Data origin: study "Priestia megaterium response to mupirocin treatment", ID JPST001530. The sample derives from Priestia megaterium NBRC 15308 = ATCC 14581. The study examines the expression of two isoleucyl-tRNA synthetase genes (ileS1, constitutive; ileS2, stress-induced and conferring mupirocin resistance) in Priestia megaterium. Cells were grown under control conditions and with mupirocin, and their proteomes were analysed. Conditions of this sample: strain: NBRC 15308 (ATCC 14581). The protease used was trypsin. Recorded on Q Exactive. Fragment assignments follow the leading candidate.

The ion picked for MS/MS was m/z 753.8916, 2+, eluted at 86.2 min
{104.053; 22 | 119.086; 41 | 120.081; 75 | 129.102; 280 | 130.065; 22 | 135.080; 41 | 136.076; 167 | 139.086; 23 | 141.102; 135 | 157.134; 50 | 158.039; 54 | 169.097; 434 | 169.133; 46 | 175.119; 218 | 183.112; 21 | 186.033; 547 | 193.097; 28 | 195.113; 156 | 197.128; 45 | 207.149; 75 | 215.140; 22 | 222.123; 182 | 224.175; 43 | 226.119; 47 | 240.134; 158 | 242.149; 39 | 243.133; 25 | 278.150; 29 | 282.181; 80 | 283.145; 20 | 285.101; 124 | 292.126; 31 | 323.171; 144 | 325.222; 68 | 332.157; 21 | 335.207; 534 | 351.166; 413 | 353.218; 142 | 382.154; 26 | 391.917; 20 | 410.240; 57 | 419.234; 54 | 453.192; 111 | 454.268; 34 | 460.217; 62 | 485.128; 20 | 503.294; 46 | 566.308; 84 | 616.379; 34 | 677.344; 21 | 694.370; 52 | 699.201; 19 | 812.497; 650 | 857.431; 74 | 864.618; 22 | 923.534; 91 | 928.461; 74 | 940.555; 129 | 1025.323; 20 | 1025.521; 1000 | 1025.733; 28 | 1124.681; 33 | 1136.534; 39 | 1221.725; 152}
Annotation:
ion	m/z
immonium M	104.053
immonium F	120.081
immonium Y	136.076
y1	175.119
b2-H2O	222.123
b2	240.134
a3	325.222
int(PAY)	332.157
b3-H2O	335.207
b3	353.218
int(PAYQ)	460.217
y4	566.308
y5-NH3	677.344
y5	694.370
y6	857.431
y7	928.461
y8	1025.521
Likeliest peptide: (-17.03)-QKLEPAYQFMLR
Estimated probability: 80%
Close rivals: (-17.03)-QKLEPAYQFMIR (prob. 15%)
The sequence fits with Ile and with Leu.
Observed mass: 1505.769 Da